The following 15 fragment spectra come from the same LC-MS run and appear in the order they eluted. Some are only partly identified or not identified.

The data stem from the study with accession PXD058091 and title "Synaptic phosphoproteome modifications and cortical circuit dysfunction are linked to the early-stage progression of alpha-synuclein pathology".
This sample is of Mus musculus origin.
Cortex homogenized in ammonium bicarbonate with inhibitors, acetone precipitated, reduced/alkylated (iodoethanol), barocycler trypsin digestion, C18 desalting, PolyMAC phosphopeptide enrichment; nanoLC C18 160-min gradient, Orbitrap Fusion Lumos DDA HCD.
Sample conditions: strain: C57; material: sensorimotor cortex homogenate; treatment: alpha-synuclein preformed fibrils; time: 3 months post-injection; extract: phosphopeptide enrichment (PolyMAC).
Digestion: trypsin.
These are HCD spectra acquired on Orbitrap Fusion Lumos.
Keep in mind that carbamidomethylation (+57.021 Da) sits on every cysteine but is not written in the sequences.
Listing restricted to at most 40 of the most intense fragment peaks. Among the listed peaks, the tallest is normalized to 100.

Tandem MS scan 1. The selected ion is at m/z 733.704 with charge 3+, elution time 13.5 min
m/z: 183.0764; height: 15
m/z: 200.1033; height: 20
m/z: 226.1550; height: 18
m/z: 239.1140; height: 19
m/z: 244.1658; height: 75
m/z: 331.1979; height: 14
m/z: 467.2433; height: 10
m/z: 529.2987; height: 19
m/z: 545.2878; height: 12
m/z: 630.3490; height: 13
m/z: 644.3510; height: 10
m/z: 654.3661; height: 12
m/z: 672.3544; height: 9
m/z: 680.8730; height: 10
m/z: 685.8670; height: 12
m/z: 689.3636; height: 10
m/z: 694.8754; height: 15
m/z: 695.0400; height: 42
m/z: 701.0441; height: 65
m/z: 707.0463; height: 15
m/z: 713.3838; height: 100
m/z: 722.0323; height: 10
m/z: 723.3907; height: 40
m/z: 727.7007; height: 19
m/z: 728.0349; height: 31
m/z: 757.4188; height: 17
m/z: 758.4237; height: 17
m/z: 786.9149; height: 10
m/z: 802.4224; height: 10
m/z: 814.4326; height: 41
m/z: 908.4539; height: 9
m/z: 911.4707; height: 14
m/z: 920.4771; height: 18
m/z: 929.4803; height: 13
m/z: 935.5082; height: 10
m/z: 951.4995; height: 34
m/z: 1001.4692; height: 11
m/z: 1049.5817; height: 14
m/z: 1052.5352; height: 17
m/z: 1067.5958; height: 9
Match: AQGQIRS(+79.97)PTKTHTPSPTSPK, 95%
Molecular formula: C90H152N29O33P
Share of listed intensity explained: 71%
Assignments:
183.0764 b2-NH3
200.1033 b2
226.1550 y2-H2O
239.1140 b3-H2O
244.1658 y2
331.1979 y3
467.2433 y9-H2O^2
529.2987 y5
644.3510 b12-H3PO4^2
654.3661 b6
694.8754 b13-H3PO4^2
701.0441 parent-H3PO4^3
713.3838 y7
723.3907 b7-H3PO4
727.7007 parent-H2O^3
728.0349 parent-H2O^3 13C
786.9149 b15-H3PO4^2
814.4326 y8
929.4803 b18-H3PO4^2
951.4995 y9
1049.5817 b10-H3PO4
1052.5352 y10

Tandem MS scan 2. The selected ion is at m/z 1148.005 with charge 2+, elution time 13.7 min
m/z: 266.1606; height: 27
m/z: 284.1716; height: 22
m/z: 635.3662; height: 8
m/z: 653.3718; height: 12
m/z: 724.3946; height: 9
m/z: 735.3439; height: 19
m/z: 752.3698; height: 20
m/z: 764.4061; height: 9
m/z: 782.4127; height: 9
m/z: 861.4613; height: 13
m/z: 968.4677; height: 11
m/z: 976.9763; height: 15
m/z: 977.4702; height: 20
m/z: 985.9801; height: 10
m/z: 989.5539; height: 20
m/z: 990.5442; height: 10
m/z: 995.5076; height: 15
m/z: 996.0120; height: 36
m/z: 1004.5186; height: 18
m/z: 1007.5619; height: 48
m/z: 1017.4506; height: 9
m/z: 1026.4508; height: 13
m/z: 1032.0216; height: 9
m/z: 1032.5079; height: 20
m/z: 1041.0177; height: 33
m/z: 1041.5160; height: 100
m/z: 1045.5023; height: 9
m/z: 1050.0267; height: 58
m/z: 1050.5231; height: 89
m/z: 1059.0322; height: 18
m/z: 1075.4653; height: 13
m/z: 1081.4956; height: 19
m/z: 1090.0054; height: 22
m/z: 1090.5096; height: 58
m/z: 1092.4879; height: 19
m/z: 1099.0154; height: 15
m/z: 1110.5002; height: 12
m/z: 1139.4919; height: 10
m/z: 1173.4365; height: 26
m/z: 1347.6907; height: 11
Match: QEATPRS(+79.97)PCT(+79.97)PKEQQLHK, 60% / QEAT(+79.97)PRSPCT(+79.97)PKEQQLHK, 25%
Assignments, taking the likeliest candidate:
266.1606 y2-H2O
284.1716 y2
653.3718 y5
724.3946 internal-PKEQQL
752.3698 b7-H3PO4
764.4061 y6-H2O
782.4127 y6
989.5539 y8-H2O
990.5442 y8-NH3
1007.5619 y8
1075.4653 y17-NH3^2
1099.0154 parent-H3PO4^2
1139.4919 parent-NH3^2
1347.6907 y11-H3PO4

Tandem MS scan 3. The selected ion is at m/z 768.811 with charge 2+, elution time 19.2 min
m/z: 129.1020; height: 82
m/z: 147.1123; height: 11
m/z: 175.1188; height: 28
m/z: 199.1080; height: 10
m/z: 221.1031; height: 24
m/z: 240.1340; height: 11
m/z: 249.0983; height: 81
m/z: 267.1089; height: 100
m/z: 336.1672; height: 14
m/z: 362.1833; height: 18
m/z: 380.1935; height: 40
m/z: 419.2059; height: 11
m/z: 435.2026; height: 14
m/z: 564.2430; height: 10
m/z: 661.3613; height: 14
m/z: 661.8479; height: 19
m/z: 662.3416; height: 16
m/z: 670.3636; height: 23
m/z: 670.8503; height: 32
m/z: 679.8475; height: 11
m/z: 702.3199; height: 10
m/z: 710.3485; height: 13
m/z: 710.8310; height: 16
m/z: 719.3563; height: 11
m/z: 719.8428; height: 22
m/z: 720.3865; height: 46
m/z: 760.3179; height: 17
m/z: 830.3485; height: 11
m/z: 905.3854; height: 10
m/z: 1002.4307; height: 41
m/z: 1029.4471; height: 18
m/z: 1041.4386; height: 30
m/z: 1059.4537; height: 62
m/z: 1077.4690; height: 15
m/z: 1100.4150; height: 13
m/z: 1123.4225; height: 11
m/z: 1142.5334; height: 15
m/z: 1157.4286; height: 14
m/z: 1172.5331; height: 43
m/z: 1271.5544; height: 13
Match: EHLGPGSS(+79.97)QEMER, 55% / EHLGPGS(+79.97)SQEMER, 45%
Assignments, taking the likeliest candidate:
175.1188 y1
249.0983 b2-H2O
267.1089 b2
362.1833 b3-H2O
380.1935 b3
419.2059 b4-H2O
435.2026 y3
564.2430 y4
905.3854 y8-H3PO4
1002.4307 y9-H3PO4
1059.4537 y10-H3PO4
1100.4150 y9
1157.4286 y10
1172.5331 y11-H3PO4

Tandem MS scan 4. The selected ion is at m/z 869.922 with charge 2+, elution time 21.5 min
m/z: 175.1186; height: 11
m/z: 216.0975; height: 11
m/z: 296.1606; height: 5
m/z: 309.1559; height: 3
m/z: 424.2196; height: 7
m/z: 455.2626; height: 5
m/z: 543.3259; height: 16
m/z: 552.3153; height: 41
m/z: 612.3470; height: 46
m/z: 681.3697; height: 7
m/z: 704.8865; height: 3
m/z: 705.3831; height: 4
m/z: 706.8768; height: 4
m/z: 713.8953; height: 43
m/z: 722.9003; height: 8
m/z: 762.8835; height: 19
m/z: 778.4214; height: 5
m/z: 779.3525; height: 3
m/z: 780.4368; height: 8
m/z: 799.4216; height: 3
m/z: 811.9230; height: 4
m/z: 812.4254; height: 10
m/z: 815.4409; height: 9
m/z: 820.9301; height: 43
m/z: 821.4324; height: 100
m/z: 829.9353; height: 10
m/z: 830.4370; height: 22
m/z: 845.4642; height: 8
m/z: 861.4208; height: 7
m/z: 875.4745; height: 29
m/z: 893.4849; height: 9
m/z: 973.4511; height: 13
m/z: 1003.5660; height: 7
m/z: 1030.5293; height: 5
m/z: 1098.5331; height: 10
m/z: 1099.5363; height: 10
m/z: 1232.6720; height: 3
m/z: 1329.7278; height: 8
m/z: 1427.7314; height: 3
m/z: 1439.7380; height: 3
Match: AASPYSQRPAS(+79.97)PTAVR, 90%
Molecular formula: C71H116N23O26P
Share of listed intensity explained: 27%
Assignments:
175.1186 y1
309.1559 b4-H2O
543.3259 y5
612.3470 y6-H3PO4
780.4368 y8-H3PO4
820.9301 parent-H3PO4^2
861.4208 b8
1098.5331 b11-H3PO4
1099.5363 b11-H3PO4 13C

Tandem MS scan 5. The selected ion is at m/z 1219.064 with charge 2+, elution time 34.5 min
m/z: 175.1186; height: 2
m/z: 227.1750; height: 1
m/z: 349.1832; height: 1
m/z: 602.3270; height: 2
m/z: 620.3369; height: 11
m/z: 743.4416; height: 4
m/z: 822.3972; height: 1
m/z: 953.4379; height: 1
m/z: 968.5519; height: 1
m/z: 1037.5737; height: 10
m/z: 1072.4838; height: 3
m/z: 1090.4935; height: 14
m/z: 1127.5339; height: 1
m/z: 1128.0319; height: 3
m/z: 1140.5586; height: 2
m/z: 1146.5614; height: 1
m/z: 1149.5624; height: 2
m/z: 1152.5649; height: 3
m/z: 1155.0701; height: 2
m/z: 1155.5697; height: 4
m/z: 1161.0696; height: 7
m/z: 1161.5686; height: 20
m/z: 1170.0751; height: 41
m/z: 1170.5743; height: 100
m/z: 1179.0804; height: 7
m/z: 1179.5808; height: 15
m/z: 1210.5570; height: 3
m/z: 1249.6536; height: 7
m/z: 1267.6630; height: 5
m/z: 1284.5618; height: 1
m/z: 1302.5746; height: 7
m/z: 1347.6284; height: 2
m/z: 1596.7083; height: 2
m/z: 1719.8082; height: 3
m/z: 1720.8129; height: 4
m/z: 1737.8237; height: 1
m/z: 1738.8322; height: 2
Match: ILVSSSRPQS(+79.97)PDHMSDASISSR, 90%
Molecular formula: C96H162N31O39PS
Share of listed intensity explained: 75%
Assignments:
175.1186 y1
227.1750 b2
349.1832 y3
602.3270 y6-H2O
620.3369 y6
743.4416 b7
822.3972 y8
953.4379 y9
968.5519 b9
1037.5737 b10-H3PO4
1072.4838 y10-H2O
1090.4935 y10
1170.0751 parent-H3PO4^2
1170.5743 parent-H3PO4^2 13C
1210.5570 parent-NH3^2
1249.6536 b12-H3PO4
1284.5618 y12-H2O
1302.5746 y12
1347.6284 b12
1596.7083 y15-H3PO4
1719.8082 b16-H3PO4
1720.8129 b16-H3PO4 13C

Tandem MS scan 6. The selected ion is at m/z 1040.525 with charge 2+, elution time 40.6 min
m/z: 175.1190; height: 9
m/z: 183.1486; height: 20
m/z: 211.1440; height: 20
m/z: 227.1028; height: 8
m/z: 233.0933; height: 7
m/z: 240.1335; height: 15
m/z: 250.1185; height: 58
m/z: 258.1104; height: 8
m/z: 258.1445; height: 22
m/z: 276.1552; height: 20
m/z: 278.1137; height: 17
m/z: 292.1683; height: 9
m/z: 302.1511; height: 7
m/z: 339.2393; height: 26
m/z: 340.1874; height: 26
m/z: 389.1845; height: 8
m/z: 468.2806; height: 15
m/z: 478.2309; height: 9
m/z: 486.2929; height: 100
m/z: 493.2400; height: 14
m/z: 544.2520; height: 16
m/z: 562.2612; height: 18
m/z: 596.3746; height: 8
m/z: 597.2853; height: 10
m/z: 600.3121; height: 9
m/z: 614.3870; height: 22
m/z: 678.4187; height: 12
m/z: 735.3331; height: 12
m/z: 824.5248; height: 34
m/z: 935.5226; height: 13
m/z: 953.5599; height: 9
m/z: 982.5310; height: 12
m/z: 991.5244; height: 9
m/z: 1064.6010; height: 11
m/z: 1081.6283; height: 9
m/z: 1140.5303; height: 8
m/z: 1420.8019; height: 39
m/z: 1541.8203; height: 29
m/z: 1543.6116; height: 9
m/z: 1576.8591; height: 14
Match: NYKSS(+79.97)PEIQEPIKPLEK, 99%
Molecular formula: C90H147N22O32P
Share of listed intensity explained: 77%
Assignments:
183.1486 internal-PI-CO
211.1440 internal-PI
227.1028 internal-PE
250.1185 a2
258.1104 internal-QE
258.1445 y2-H2O
276.1552 y2
278.1137 b2
339.2393 internal-PIK
340.1874 internal-PEI
389.1845 b3-NH3
468.2806 y4-H2O
486.2929 y4
493.2400 b4
562.2612 b5-H3PO4
596.3746 y5-H2O
597.2853 internal-PEIQE
614.3870 y5
678.4187 internal-PIKPLE
824.5248 y7
953.5599 y8
991.5244 parent-H3PO4^2
1064.6010 y9-NH3
1081.6283 y9
1420.8019 y12
1576.8591 y14-H3PO4

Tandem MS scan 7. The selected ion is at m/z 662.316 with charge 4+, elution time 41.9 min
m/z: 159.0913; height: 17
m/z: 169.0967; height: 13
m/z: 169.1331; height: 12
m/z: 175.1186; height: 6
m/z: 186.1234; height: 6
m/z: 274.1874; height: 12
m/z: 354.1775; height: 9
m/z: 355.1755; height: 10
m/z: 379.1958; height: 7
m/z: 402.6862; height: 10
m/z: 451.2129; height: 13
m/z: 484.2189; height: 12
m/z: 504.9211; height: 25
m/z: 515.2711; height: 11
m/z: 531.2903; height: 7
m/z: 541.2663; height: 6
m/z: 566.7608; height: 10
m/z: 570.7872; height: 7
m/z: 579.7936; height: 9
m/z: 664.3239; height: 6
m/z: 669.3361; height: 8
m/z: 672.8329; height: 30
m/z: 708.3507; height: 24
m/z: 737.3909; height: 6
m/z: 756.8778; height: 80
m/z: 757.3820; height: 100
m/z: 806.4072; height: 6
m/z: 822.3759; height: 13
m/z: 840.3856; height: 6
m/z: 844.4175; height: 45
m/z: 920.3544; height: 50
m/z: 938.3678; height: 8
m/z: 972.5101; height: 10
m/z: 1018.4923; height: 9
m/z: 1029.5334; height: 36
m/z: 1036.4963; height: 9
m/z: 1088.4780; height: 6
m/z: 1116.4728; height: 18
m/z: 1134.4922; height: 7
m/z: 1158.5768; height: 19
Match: ETS(+79.97)PTRGEPVPAWEGKSPEQEVR, 65% / ET(+79.97)SPTRGEPVPAWEGKSPEQEVR, 15% / ETSPT(+79.97)RGEPVPAWEGKSPEQEVR, 10%
Assignments, taking the likeliest candidate:
159.0913 imm. W
169.0967 internal-PA
175.1186 y1
186.1234 internal-GK
274.1874 y2
355.1755 internal-PAW
379.1958 y6^2
484.2189 internal-PAWE
504.9211 y13^3
515.2711 y9^2
531.2903 y4
570.7872 y10-H2O^2
579.7936 y10^2
664.3239 y11-NH3^2
669.3361 internal-PAWEGK
672.8329 y11^2
708.3507 y12^2
756.8778 y13^2
757.3820 y6
806.4072 y14^2
840.3856 b8-H3PO4
844.4175 y7
920.3544 b8-H2O
938.3678 b8
972.5101 y8
1029.5334 y9
1116.4728 b10-H2O
1134.4922 b10
1158.5768 y10

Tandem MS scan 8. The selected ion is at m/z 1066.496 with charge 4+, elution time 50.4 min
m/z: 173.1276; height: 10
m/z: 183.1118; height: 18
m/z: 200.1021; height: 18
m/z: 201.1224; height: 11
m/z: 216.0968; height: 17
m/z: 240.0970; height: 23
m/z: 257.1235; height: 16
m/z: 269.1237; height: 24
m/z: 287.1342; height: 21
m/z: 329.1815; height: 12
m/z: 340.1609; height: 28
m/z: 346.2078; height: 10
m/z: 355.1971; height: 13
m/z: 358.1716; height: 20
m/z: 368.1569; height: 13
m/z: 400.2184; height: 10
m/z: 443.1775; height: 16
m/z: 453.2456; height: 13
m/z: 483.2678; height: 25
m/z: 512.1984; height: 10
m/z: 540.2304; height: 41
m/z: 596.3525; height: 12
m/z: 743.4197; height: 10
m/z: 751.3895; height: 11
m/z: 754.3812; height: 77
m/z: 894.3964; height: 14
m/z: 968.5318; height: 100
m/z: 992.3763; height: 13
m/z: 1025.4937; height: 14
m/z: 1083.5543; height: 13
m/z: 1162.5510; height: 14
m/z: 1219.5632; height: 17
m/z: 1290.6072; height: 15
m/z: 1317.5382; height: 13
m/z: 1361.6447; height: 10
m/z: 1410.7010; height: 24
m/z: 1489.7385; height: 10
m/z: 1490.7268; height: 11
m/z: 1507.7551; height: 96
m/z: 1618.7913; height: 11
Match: LSAGAAPSEES(+79.97)PERPVEPTEEQQQQPPTEDPQFLHQAK, 75% / LSAGAAPS(+79.97)EESPERPVEPTEEQQQQPPTEDPQFLHQAK, 10%
Assignments, taking the likeliest candidate:
173.1276 a2
183.1118 b2-H2O
200.1021 internal-QA
201.1224 b2
216.0968 internal-SAG
257.1235 internal-QQ
287.1342 internal-SAGA
329.1815 b4
346.2078 y3
400.2184 b5
443.1775 internal-PSEE
453.2456 b6-H2O
483.2678 y4
540.2304 internal-PPTED
596.3525 y5
743.4197 y6
751.3895 internal-PQFLHQ
754.3812 y13^2
894.3964 b17^2
968.5318 y8
1083.5543 y9
1410.7010 y12
1489.7385 y13-H2O
1490.7268 y13-NH3
1507.7551 y13
1618.7913 y14-NH3

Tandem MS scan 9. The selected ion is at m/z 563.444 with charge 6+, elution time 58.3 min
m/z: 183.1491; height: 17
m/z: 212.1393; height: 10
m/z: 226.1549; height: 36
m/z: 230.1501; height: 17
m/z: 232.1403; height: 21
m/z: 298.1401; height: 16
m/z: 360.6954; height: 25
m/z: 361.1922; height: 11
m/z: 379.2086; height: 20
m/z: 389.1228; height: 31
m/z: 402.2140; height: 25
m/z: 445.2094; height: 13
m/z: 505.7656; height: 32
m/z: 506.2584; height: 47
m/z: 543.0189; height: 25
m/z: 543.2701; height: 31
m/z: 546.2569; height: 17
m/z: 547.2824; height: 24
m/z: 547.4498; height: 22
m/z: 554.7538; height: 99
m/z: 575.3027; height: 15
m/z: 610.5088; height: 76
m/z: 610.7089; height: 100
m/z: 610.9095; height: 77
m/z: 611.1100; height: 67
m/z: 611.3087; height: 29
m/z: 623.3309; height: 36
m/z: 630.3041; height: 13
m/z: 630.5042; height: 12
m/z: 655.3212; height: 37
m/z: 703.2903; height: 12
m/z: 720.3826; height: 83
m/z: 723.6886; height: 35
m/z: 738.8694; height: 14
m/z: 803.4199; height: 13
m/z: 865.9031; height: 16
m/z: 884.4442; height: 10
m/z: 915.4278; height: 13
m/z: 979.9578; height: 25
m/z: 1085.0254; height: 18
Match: TKPSSHFVPKPIEVCMYREPS(+79.97)LHEIGEK, 60%
Assignments:
212.1393 b2-H2O
230.1501 b2
575.3027 y5
865.9031 y14-H3PO4^2
915.4278 y15-H3PO4^2
979.9578 y16-H3PO4^2
1085.0254 y18-H3PO4^2

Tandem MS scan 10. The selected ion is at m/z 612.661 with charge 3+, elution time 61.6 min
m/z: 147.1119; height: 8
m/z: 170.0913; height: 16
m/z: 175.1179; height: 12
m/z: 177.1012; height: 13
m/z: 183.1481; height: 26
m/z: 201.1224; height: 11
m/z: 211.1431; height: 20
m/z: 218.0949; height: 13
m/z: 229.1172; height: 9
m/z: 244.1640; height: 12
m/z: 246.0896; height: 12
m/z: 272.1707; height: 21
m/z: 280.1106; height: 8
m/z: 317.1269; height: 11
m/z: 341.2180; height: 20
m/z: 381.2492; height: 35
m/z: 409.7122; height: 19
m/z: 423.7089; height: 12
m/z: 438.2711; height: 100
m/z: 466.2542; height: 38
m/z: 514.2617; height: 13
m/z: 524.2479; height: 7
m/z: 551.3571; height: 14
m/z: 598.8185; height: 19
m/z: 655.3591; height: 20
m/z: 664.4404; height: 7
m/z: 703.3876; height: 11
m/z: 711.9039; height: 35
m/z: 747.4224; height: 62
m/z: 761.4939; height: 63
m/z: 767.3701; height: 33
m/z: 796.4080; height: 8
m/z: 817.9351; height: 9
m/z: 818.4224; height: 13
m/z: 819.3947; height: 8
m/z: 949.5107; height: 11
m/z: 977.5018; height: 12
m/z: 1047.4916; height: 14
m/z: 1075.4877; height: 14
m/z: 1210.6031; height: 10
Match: LDERPSS(+79.97)PIPLLPPPK, 85% / LDERPS(+79.97)SPIPLLPPPK, 15%
Molecular formula: C81H135N20O26P
Share of listed intensity explained: 51%
Assignments, taking the likeliest candidate:
147.1119 y1
183.1481 internal-PI-CO
201.1224 a2
211.1431 internal-PI
229.1172 b2
244.1640 y2
341.2180 y3
381.2492 y7^2
438.2711 y4
514.2617 b4
551.3571 y5
664.4404 y6
761.4939 y7
767.3701 b7-H3PO4
977.5018 b9-H3PO4
1047.4916 a9
1075.4877 b9

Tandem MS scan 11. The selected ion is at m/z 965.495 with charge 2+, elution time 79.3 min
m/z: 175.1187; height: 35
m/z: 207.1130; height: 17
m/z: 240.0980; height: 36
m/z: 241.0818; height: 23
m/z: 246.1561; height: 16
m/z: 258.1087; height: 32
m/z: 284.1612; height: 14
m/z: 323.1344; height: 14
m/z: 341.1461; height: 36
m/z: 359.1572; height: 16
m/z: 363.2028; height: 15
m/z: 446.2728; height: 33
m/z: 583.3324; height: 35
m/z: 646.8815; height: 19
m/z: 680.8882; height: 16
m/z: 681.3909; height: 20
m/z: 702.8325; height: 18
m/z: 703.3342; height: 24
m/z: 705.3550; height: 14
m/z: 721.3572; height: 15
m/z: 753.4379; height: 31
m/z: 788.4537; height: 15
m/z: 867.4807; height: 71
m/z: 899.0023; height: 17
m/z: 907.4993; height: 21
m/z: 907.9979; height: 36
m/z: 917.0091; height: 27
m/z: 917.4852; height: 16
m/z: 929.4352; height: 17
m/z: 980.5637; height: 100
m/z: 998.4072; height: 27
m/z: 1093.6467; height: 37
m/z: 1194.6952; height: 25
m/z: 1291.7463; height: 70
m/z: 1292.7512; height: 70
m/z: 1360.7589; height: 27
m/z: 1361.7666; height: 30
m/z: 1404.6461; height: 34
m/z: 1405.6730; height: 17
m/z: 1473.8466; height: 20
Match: EQTLS(+79.97)PTIINGLHSIAR, 99%
Molecular formula: C80H137N24O29P
Share of listed intensity explained: 69%
Assignments:
175.1187 y1
240.0980 b2-H2O
241.0818 b2-NH3
246.1561 y2
258.1087 b2
341.1461 b3-H2O
359.1572 b3
446.2728 y4
583.3324 y5
680.8882 y13-H3PO4^2
681.3909 y13-H3PO4^2 13C
721.3572 y13-NH3^2
753.4379 y7
867.4807 y8
980.5637 y9
1093.6467 y10
1194.6952 y11
1291.7463 y12
1292.7512 y12 13C
1360.7589 y13-H3PO4
1361.7666 y13-H3PO4 13C
1473.8466 y14-H3PO4

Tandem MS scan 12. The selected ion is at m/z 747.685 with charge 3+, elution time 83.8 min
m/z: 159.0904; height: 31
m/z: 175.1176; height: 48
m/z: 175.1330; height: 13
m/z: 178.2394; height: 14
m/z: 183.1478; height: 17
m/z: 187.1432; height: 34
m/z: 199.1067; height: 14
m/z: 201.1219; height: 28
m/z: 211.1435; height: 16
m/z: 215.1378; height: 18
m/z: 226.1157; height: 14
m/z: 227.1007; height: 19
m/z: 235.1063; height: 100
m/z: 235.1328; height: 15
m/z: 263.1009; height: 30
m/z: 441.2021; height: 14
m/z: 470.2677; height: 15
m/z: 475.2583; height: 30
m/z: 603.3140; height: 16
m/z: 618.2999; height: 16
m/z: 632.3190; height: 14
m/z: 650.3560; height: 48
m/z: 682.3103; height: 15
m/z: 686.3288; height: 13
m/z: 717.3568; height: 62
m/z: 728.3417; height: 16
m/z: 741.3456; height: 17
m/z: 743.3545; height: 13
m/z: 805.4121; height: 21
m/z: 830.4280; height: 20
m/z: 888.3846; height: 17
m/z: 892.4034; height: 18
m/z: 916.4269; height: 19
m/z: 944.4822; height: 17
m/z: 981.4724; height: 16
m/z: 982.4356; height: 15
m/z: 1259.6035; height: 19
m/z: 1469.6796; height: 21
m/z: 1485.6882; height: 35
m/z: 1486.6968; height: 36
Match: DFFSMKPEWENLNQSNVR, 99%
Molecular formula: C99H145N27O31S
Share of listed intensity explained: 53%
Assignments:
159.0904 imm. W
175.1176 y1
199.1067 internal-PE-CO
227.1007 internal-PE
235.1063 a2
263.1009 b2
475.2583 y4
603.3140 y5
717.3568 y6
743.3545 y12^2
916.4269 y15^2
944.4822 y8
982.4356 b8
1259.6035 y10
1485.6882 y12
1486.6968 y12 13C

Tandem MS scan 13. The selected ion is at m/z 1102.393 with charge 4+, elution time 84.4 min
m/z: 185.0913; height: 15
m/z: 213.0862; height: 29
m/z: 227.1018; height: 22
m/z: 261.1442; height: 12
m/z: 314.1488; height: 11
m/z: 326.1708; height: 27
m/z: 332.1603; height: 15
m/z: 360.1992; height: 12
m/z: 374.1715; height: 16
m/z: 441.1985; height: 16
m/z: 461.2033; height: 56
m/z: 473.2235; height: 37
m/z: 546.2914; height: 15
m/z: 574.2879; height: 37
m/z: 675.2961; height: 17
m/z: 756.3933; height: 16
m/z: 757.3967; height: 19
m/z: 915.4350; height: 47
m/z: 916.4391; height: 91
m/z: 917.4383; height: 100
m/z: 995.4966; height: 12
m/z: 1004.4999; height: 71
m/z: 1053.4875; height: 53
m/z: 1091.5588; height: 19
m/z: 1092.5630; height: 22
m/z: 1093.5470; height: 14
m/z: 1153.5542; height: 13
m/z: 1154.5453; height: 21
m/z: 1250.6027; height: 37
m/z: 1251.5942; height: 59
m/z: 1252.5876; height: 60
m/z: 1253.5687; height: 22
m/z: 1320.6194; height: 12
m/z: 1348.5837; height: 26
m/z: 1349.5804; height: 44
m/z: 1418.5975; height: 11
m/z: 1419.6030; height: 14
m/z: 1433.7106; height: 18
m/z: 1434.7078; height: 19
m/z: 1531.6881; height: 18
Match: FS(+79.97)EM(+15.99)MDHMGGDEDVDLPEVDGADDDSQDS(+79.97)DDEKMPDLE, 10% / FSEM(+15.99)MDHMGGDEDVDLPEVDGADDDS(+79.97)QDS(+79.97)DDEKMPDLE, 10% / FSEMM(+15.99)DHMGGDEDVDLPEVDGADDDS(+79.97)QDS(+79.97)DDEKMPDLE, 10% / FSEMMDHM(+15.99)GGDEDVDLPEVDGADDDS(+79.97)QDS(+79.97)DDEKMPDLE, 10%
Assignments, taking the likeliest candidate:
261.1442 y2
473.2235 y4

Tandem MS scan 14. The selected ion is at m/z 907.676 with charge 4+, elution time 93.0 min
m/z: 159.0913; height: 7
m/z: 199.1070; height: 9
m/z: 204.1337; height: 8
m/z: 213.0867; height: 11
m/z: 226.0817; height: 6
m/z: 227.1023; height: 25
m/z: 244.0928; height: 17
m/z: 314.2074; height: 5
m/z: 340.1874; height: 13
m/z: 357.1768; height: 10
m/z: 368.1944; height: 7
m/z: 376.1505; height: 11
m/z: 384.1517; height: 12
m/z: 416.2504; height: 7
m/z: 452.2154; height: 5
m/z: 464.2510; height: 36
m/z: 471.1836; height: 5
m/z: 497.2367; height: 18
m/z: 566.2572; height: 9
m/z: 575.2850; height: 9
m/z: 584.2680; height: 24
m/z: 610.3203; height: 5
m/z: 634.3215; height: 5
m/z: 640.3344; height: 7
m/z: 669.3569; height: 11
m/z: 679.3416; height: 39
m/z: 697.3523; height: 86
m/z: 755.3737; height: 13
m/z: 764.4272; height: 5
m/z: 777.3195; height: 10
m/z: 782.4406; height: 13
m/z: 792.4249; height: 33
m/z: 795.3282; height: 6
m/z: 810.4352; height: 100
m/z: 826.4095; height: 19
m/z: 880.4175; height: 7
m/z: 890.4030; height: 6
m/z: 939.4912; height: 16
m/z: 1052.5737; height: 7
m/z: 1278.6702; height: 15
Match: ENIWDGVTTKTFCGTPDY(+79.97)IAPEIIAYQPYGK, 35% / ENIWDGVTTKTFCGT(+79.97)PDYIAPEIIAYQPYGK, 30% / ENIWDGVT(+79.97)TKTFCGTPDYIAPEIIAYQPYGK, 10% / ENIWDGVTT(+79.97)KTFCGTPDYIAPEIIAYQPYGK, 5%
Assignments, taking the likeliest candidate:
159.0913 imm. W
204.1337 y2
226.0817 b2-H2O
244.0928 b2
340.1874 internal-PEI
357.1768 b3
464.2510 y4
575.2850 y5-NH3
755.3737 y6
826.4095 y7
939.4912 y8
1052.5737 y9
1278.6702 y11

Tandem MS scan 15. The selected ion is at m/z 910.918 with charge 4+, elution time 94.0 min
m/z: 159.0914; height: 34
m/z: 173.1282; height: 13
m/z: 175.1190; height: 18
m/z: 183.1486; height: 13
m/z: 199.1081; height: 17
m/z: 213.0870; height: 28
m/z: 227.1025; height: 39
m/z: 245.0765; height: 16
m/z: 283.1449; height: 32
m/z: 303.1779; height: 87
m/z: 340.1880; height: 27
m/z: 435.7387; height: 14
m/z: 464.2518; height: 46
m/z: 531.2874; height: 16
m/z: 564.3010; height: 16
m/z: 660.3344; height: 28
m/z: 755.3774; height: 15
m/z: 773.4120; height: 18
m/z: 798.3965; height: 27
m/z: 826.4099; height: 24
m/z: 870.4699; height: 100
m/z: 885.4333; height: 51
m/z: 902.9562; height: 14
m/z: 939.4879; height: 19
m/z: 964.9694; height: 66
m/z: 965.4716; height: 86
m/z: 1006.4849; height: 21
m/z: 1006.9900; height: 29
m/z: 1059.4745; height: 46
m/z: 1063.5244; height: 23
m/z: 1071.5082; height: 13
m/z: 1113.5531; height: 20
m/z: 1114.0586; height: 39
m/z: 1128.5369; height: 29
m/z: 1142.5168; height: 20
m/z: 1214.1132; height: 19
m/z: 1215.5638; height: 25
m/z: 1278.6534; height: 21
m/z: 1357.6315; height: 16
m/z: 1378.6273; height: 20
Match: YFDDEFTAQSITIT(+79.97)PPDRYDSLDPLELDQR, 85%
Molecular formula: C158H235N38O59P
Share of listed intensity explained: 50%
Assignments:
175.1190 y1
283.1449 a2
303.1779 y2
340.1880 internal-PLE
435.7387 y7^2
531.2874 y4
660.3344 y5
773.4120 y6
870.4699 y7
964.9694 y16^2
965.4716 y16^2 13C
1006.4849 y17-H3PO4^2
1006.9900 y17-H3PO4^2 13C
1113.5531 y19-H3PO4^2
1114.0586 y19-H3PO4^2 13C